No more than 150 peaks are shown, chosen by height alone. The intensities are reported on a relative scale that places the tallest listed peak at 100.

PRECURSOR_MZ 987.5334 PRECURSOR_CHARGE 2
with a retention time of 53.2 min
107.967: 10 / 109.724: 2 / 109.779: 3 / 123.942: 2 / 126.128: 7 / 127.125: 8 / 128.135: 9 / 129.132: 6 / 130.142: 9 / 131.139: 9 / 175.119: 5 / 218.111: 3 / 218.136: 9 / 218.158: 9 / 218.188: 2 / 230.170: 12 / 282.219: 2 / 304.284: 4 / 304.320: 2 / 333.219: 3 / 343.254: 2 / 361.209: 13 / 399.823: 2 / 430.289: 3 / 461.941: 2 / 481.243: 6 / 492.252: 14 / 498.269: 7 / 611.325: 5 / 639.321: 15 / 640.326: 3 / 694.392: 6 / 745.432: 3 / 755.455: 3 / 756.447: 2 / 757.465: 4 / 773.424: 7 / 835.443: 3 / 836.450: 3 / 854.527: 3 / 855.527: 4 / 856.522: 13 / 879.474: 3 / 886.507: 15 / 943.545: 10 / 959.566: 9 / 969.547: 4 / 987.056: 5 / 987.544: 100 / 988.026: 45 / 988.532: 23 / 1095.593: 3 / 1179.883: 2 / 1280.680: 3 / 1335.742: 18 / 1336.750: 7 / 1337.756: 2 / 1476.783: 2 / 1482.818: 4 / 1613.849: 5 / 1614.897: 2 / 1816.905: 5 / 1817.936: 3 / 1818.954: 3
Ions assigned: tag reporter (126.13), tag reporter (127.13), tag reporter (128.14), tag reporter (129.13), tag reporter (130.14), tag reporter (131.14), y1 (175.12), intact tag (230.17), a1 (333.22), b1 (361.21), y4-NH3 (481.24), b2 (492.25), y4 (498.27), a3 (611.33), b3 (639.32), b3 iso1 (640.33), y6 (694.39), b5 (835.44), b5 iso1 (836.45), y8 (879.47), b7 (1095.59), b9 (1280.68), y12 (1335.74), y12 iso1 (1336.75), y12 iso2 (1337.76), b11 (1476.78), y13 (1482.82), y14 (1613.85)
Putative peptide: (tmt)-MMFPVFLGQPVPPER (prob. 0.99)
Mods: a TMT 6/10/11-plex tag on the N-terminus
Error: +2.7 ppm
Backbone bonds with an ion: 8 of 14
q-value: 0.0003
Protein: glutathione transferase (Gstt3, A0A8I6GKZ0)
Location: 175-189
Observed mass: 1973.052 Da

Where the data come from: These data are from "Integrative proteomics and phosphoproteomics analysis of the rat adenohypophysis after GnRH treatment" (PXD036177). Sample source (organism): Rattus norvegicus. The digestion used trypsin. Measured on Q Exactive HF (HCD).